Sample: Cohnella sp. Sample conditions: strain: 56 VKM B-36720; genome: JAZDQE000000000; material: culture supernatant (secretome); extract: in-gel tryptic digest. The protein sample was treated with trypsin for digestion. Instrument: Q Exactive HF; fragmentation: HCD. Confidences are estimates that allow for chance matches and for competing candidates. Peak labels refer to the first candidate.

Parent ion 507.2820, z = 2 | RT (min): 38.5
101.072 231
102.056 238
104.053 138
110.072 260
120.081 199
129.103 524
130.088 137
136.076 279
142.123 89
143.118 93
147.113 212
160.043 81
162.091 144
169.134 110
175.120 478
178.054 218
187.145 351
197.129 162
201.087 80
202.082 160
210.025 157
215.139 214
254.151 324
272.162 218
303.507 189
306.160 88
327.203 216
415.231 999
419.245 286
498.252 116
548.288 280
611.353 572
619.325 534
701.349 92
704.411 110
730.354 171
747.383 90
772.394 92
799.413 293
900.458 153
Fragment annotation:
mz,ion
147.113,y1 +K
415.231,y4 +PGN
611.353,y6 +PV
799.413,y8 +GM
900.458,y9 +T
215.139,b2 +LT
272.162,b3 +G
129.103,y1-H2O
130.088,y1-NH3
197.129,b2-H2O
254.151,b3-H2O
187.145,a2
104.053,imm M
Proposed sequence: LTGMPVPGNK
Confidence: 0.90
Theoretical neutral mass: 1012.5376 Da
Precursor mass error: +11.7 ppm
Bond coverage: 6 of 9
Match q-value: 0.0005
Protein match: 2-isopropylmalate synthase (leuA, A0ABT6TLH5)
Location: 275-284
Order not fixed by the main ion series: P5-V6, P7-N9